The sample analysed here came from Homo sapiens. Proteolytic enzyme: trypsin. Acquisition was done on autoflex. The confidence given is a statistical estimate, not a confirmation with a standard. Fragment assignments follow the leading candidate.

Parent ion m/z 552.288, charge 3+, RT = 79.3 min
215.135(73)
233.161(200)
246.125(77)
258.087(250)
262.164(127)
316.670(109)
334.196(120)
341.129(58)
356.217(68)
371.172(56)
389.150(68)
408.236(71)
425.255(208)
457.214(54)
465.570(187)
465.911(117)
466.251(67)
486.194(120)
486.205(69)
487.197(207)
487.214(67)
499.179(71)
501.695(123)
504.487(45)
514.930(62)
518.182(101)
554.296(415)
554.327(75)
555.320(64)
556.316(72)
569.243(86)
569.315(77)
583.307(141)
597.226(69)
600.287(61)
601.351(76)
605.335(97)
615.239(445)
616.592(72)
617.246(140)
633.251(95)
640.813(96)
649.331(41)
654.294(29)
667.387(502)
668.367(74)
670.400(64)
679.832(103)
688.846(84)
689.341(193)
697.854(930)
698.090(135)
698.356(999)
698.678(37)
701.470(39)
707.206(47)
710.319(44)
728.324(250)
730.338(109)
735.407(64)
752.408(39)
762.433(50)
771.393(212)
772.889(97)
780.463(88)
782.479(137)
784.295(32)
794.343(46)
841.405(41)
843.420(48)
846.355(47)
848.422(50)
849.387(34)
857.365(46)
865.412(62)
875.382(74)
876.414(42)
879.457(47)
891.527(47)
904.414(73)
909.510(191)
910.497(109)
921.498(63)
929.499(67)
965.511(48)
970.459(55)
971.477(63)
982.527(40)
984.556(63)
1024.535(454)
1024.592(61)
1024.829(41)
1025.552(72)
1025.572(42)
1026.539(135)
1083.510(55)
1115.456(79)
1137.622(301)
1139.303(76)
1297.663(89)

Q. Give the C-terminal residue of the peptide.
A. Arginine, symbol R.

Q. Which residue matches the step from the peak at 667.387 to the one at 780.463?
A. A residue mass of 113.084, that of leucine or isoleucine (L/I), matches the observed gap of 113.076.

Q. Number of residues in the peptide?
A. A total of 13 residues.

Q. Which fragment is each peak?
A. 425.26 y3 +IHR, 554.30 y4 +E, 667.39 y5 +L, 334.20 y5++, 780.46 y6 +L, 909.51 y7 +E, 1024.54 y8 +D, 1137.62 y9 +L, 569.32 y9++, 1297.66 y10 +C[Carbamidomethyl], 649.33 y10++, 697.85 y11++ +P, 465.57 y11+++, 771.39 y12++ +F, 875.38 b7, 408.24 y3-NH3, 640.81 y10-NH3++, 688.85 y11-H2O++, 689.34 y11-NH3++, 857.37 b7-H2O, 970.46 b8-H2O, 233.16 a2, 356.22 int ELL, 371.17 int PC[Carbamidomethyl]L, 615.24 int PC[Carbamidomethyl]LDE, 728.32 int PC[Carbamidomethyl]LDEL, 698.36 y11++ iso1

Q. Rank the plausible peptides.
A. IFPC[Carbamidomethyl]LDELLEIHR (confident)